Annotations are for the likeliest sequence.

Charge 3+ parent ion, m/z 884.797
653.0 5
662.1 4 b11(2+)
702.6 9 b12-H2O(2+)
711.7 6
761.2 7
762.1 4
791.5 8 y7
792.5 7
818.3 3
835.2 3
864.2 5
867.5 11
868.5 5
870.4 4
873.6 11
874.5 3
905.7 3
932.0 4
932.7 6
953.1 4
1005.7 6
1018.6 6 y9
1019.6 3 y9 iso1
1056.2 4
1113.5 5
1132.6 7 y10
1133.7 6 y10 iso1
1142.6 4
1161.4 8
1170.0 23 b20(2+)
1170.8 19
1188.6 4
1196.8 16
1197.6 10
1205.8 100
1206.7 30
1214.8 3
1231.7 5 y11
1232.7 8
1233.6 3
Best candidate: RQVLAYVM[Oxidation]DETVVNNLFTDLAPK - high
PTMs: oxidation on M8
Molecular formula: C118H190N30O37S
Backbone bonds with an ion: 6 of 22
Precursor neutral mass: 2651.369 Da

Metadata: This one is from Clostridioides difficile 050-P50-2011. Conditions of this sample: material: cells (cytoplasmic proteome); genotype: wild type; treatment: low iron; dose: 0.2 µM iron; time: exponential growth phase; medium: Clostridium difficile minimal medium (CDMM). enzyme=trypsin. Recorded with CID fragmentation (instrument: LTQ Orbitrap Elite). Low-resolution MS/MS; allow 0.5 m/z on fragment masses.